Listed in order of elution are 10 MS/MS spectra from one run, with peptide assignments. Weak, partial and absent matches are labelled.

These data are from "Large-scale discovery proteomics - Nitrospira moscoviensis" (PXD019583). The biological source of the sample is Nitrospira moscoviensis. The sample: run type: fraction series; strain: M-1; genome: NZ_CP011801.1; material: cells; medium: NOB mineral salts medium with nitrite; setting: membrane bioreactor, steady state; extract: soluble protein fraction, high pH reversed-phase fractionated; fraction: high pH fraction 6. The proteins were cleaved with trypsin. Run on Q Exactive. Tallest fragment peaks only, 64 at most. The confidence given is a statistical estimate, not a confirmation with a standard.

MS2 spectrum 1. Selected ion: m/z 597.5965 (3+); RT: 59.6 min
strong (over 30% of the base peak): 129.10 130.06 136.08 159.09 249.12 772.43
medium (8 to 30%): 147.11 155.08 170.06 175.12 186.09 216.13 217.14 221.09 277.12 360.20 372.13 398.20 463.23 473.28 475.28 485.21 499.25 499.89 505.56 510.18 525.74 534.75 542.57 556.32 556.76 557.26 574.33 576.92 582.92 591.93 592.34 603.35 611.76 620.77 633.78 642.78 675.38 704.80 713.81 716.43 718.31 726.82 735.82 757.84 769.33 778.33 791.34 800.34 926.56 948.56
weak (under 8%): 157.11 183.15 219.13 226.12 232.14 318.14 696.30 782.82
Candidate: FEWGDMSKPTTLQGR with a calcium ion in place of two protons (+37.947 Da); the site is not settled
Probability correct: 0.90
Marked peaks:
  157.11 y1-H2O
  159.09 W immonium
  175.12 y1
  232.14 y2
  249.12 a2
  277.12 b2
  360.20 y3
  473.28 y4
  505.56 y13(3+)
  510.18 b8(2+)
  556.32 y5-H2O
  574.33 y5
  591.93 precursor-NH3(3+)
  675.38 y6
  757.84 y13(2+)
  772.43 y7

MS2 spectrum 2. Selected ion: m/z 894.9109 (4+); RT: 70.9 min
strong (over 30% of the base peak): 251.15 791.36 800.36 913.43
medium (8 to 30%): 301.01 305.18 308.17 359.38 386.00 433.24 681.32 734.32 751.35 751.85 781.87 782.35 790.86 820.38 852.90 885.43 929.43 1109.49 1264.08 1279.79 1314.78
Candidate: HLGETFDIHGGGMDLIFPHHENEIAQSC[Carbamidomethyl]GATGK selected as M+1
Probability correct: 0.65
Alternatives: HLGETFDIHGGGMDLIFPHHEN[Deamidated]EIAQSC[Carbamidomethyl]GATGK, probability 0.20
Marked peaks, assuming the first:
  251.15 b2
  305.18 y3
  308.17 b3
  433.24 y5
  734.32 b14(2+)
  751.35 y14(2+)
  751.85 y14(2+) iso1
  781.87 b15-H2O(2+)
  782.35 b7-H2O
  790.86 b15(2+)
  791.36 b15(2+) iso1
  800.36 b7
  913.43 b8

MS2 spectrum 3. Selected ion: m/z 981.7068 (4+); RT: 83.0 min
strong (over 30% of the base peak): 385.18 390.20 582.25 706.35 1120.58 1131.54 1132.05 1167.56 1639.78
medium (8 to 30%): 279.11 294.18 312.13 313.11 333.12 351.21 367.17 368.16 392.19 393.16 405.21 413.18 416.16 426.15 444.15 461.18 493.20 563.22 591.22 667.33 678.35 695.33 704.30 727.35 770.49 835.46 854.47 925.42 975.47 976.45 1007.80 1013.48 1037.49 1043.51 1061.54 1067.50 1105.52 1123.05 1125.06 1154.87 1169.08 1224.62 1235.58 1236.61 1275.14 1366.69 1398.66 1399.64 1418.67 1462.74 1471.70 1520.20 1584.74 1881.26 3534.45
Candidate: GASNMFLYDSSAETGKPLTTHQWYDGTQKPWEFK selected as M+3
Probability correct: 0.50
Alternatives: GASNMFLYDSSAETGKPLTTHQ[Deamidated]WYDGTQKPWEFK selected as M+2, probability 0.40
Marked peaks, assuming the first:
  294.18 y2
  312.13 b4-H2O
  313.11 b4-NH3
  333.12 int. SNM
  367.17 int. THQ
  393.16 int. NMF
  405.21 y3-H2O
  413.18 int. PWE
  444.15 b5-NH3
  461.18 b5
  591.22 b6-NH3
  704.30 b7-NH3
  706.35 y5
  925.42 y14(2+)
  976.45 precursor-H2O(4+)
  1067.50 y27(3+)
  1120.58 y9
  1131.54 y18(2+)
  1132.05 y18(2+) iso1
  1398.66 y11
  1584.74 y12

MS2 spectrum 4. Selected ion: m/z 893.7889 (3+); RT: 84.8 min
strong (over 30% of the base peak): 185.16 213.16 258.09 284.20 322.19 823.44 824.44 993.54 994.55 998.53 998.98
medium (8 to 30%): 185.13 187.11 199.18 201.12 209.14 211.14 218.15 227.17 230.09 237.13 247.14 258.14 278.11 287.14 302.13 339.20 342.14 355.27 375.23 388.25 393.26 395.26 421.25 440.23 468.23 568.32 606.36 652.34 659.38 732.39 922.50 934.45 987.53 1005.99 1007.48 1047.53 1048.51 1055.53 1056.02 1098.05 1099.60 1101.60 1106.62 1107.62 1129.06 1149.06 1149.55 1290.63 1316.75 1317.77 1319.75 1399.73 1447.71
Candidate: VIAVSVDPLDSHK[Formyl]GWISDINETQK
Probability correct: 0.30
Alternatives: VIAVSVDPLDS[Formyl]HKGWISDINETQK, probability 0.10
Marked peaks, assuming the first:
  185.16 a2
  213.16 b2
  258.14 y2-NH3
  284.20 b3
  302.13 int. SVD
  732.39 y6
  934.45 y8
  1047.53 y9
  1149.06 y20(2+)
  1290.63 y11

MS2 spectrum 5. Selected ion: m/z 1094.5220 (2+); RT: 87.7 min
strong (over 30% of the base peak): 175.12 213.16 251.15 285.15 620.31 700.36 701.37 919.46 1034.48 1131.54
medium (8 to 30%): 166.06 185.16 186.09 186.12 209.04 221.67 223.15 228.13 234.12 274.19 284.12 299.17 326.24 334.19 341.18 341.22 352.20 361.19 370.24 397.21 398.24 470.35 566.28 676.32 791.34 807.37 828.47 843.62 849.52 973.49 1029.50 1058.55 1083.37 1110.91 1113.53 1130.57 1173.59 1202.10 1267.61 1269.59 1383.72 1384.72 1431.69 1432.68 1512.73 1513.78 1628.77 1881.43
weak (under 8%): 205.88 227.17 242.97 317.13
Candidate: VANLYDMIHPN[Deamidated]ALDNMTVR
Probability correct: 0.99
Elemental formula: C94H150N26O30S2
Explained intensity: 40%
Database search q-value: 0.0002
Order not fixed by the main ion series: V1-N3, Y5-D6, I8-H9, A12-D14, N15-T17
Marked peaks:
  175.12 y1
  274.19 y2
  284.12 int. PN[Deamidated]A
  285.15 b3
  299.17 int. ANL
  370.24 a4
  398.24 b4
  566.28 y10(2+)
  620.31 y5
  676.32 b6
  807.37 b7
  919.46 y8
  1034.48 y9
  1113.53 y10-H2O
  1131.54 y10
  1269.59 b11
  1512.73 y13

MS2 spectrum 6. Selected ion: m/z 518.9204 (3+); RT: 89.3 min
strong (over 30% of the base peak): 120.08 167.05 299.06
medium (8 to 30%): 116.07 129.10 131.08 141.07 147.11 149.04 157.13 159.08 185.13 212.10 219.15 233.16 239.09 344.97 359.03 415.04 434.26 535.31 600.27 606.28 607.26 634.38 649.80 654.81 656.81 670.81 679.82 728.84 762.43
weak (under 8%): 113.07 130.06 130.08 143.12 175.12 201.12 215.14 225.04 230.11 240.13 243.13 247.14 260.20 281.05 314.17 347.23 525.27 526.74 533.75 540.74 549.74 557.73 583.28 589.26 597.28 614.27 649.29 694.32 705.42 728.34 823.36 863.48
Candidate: VFIEKDEWQLLP plus a calcium ion in place of two protons (+37.947 Da), site not determined
Probability correct: 0.55
Marked peaks:
  116.07 y1
  120.08 F immonium
  219.15 a2
  247.14 b2
  533.75 y8(2+)
  589.26 y9-H2O(2+)
  607.26 b9(2+)
  654.81 y10(2+)
  728.34 y11(2+)
  728.84 y11(2+) iso1
  823.36 y6

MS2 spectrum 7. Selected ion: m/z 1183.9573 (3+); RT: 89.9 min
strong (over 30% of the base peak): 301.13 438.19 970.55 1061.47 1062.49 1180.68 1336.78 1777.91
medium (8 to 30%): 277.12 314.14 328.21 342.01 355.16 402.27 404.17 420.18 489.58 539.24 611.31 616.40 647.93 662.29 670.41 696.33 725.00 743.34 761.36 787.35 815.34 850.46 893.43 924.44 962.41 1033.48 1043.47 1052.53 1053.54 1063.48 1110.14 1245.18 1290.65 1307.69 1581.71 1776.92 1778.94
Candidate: YHHTFEFVPGDIGGQAIDKVGVPLPQETLALAK selected as M+2
Probability correct: 0.90
Elemental formula: C164H251N41O47
Explained intensity: 53%
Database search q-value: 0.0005
Order not fixed by the main ion series: Y1-H2, F5-E6, P9-V20, G21-V22, P23-L24, P25-E27, T28-L29, A30-K33
Marked peaks:
  277.12 int. FE
  301.13 b2
  314.14 int. GGQA
  355.16 int. PQE
  402.27 y4
  420.18 b3-H2O
  438.19 b3
  539.24 b4
  616.40 y6
  787.35 a6
  815.34 b6
  962.41 b7
  970.55 y9
  1033.48 a8
  1043.47 b8-H2O
  1061.47 b8
  1180.68 y11
  1336.78 y13

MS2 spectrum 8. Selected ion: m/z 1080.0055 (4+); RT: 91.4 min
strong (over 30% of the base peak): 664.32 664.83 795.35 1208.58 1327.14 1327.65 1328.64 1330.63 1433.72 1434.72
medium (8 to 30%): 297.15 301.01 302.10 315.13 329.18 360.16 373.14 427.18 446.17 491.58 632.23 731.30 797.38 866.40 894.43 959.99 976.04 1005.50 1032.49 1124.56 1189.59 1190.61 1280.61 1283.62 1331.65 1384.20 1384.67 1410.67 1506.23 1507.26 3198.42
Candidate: MQADDAVAQDLM[Oxidation]GSTLSGMMTQVVEEKPKPSGTTQAYLDR selected as M+1
Probability correct: 0.90
Elemental formula: C179H295N49O66S4
Explained intensity: 40%
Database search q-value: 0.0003
Order not fixed by the main ion series: M1-D4, D5-A6, A8-M12, G13-L16, G18-M19, M20-V23, V24-K27, P28-K29, P30-R40
Marked peaks:
  315.13 int. QAD
  329.18 int. TQV
  446.17 b4
  632.23 b6
  731.30 b7
  959.99 y17(2+)
  1189.59 y21(2+)
  1208.58 y11
  1283.62 y23(2+)
  1327.14 y24(2+)
  1327.65 y24(2+) iso1
  1433.72 y13
  1434.72 y13 iso1
  1506.23 y28(2+)

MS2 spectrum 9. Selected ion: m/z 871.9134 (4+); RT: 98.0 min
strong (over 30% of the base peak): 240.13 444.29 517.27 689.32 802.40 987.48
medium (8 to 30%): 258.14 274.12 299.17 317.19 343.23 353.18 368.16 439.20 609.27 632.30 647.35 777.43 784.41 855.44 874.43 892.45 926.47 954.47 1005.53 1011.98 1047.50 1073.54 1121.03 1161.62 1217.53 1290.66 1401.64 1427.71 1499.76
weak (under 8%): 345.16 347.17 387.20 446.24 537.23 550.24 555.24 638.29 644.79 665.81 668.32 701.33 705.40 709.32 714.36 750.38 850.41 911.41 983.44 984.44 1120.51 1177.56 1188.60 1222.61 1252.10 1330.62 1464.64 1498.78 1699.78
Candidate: GYFAQAMAAAPQSGQAHYN[Deamidated]YALALNALGDAEAAR selected as M+1
Probability correct: 0.35
Alternatives: GYFAQAMAAAPQSGQAHYNYALALNALGDAEAAR selected as M+2, probability 0.35; GYFAQAMAAAPQ[Deamidated]SGQAHYNYALALNALGDAEAAR selected as M+1, probability 0.10; GYFAQAMAAAPQSGQ[Deamidated]AHYNYALALNALGDAEAAR selected as M+1, probability 0.10
Marked peaks, assuming the first:
  240.13 int. AAP
  274.12 int. AMA
  299.17 int. ALN
  317.19 y3
  345.16 int. AMAA
  347.17 int. FAQ
  368.16 b3
  439.20 b4
  446.24 y4
  517.27 y5
  632.30 y6
  638.29 b6
  689.32 y7
  784.41 y8-H2O
  802.40 y8
  855.44 y9-H2O
  911.41 b9
  983.44 b19(2+)
  987.48 y10

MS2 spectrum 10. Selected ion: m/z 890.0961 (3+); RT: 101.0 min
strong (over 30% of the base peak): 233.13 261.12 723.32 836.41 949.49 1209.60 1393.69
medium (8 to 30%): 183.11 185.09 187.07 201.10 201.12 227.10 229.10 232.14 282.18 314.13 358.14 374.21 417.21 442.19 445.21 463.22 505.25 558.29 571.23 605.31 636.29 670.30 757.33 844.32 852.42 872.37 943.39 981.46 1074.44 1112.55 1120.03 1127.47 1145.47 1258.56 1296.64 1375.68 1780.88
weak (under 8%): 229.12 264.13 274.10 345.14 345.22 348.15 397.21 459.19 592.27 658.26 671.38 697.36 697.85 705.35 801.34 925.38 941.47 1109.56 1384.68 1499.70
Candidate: VTVEPMETPALDQFKEFLEGSSGR selected as M+1
Probability correct: 0.99
Elemental formula: C117H183N29O40S
Explained intensity: 18%
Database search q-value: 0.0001
Order not fixed by the main ion series: V1-T2, V3-E4, P5-E7, P9-L11, Q13-F14, G20-S22, G23-R24
Marked peaks:
  183.11 b2-H2O
  201.12 b2
  232.14 y2
  274.10 int. EGS
  282.18 b3-H2O
  358.14 int. EPM
  397.21 int. PALD
  459.19 int. PMET
  463.22 y5
  592.27 y6
  705.35 y7
  852.42 y8
  941.47 y17(2+)
  981.46 y9
  1109.56 y10
  1120.03 y20(2+)
  1384.68 y12
  1499.70 y13
  1780.88 y16